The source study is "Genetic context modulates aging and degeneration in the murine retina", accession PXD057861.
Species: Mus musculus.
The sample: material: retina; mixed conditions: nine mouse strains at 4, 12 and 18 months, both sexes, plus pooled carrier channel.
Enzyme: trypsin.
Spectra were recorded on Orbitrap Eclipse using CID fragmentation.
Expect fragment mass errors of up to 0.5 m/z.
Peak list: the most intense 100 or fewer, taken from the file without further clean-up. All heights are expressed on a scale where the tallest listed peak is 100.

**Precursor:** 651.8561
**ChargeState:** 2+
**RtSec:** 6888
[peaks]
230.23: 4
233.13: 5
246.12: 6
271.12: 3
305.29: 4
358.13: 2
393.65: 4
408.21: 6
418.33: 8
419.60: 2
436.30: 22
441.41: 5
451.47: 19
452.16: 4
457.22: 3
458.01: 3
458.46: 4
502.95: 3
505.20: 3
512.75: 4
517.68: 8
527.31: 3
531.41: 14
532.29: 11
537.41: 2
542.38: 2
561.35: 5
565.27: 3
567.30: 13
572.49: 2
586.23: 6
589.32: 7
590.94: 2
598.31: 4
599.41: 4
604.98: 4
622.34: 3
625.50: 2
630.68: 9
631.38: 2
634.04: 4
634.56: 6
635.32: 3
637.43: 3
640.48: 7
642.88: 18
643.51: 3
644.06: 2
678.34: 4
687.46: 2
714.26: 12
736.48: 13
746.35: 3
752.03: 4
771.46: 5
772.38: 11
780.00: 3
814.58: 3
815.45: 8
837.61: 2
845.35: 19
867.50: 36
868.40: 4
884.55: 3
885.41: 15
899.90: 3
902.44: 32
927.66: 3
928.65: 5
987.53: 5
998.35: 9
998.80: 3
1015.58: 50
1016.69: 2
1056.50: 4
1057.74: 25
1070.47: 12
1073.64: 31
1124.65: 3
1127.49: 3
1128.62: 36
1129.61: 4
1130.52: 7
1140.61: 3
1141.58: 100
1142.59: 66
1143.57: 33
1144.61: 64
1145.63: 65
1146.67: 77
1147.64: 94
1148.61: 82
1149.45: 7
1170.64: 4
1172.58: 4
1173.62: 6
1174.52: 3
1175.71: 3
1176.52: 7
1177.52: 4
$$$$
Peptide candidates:
* (tmtpro)-MMFMGLIR: firm, 99%
Chemical formula: C52[13C]7H100N12[15N]2O12S3
Error: -0.5 ppm
Matched intensity: 23%
Bonds covered: 7 of 7
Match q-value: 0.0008
From protein: Peroxiredoxin-like 2A (Prxl2a, Q9CYH2)
Location: 137-144
Protein's organism: Mus musculus
Observed mass: 1301.698 Da
Order not fixed by the main ion series: none
Peaks accounted for: 408.21 -> a1, 436.30 -> b1, 567.30 -> b2, 589.32 -> y5, 642.88 -> precursor-H2O^2, 714.26 -> b3, 736.48 -> y6, 845.35 -> b4, 867.50 -> y7, 868.40 -> y7 13C, 885.41 -> b5-NH3, 902.44 -> b5, 987.53 -> a6, 1015.58 -> b6, 1016.69 -> b6 13C, 1128.62 -> b7, 1129.61 -> b7 13C